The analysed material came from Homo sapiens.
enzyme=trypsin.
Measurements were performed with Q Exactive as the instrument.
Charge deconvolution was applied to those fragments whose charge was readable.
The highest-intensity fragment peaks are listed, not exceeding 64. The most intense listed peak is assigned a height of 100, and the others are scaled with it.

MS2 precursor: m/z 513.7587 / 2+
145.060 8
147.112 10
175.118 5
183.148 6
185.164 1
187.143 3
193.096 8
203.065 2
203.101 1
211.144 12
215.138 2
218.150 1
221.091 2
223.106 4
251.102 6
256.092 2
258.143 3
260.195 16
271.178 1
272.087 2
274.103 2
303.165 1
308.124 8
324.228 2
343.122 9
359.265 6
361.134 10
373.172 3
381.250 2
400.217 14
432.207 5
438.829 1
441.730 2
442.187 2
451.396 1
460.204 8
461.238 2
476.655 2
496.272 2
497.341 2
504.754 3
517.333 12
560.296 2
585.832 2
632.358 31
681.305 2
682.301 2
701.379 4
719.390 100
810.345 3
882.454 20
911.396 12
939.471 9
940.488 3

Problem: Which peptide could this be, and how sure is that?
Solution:
1. SGYSDSAVLK (0.99)

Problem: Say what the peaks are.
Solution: 147.112 is y1; 260.195 is y2; 359.265 is y3; 517.333 is y5; 632.358 is y6; 719.390 is y7; 882.454 is y8; 441.730 is y8++; 939.471 is y9; 145.060 is b2; 308.124 is b3; 701.379 is y7-H2O; 461.238 is y9-H2O++; 504.754 is prec-H2O++; 193.096 is GY-CO internal; 203.065 is SD internal; 221.091 is GY internal; 223.106 is YS-CO internal; 251.102 is YS internal; 256.092 is DSA-H2O internal; 258.143 is SAV internal; 274.103 is DSA internal; 361.134 is SDSA internal; 373.172 is DSAV internal

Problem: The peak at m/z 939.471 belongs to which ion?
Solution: m/z 939.471 is y9: the last 9 residues (GYSDSAVLK), charge 1+.

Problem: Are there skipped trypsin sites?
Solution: It has none.

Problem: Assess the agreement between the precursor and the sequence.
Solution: Calc. m/z 513.7587, error -0.1 ppm.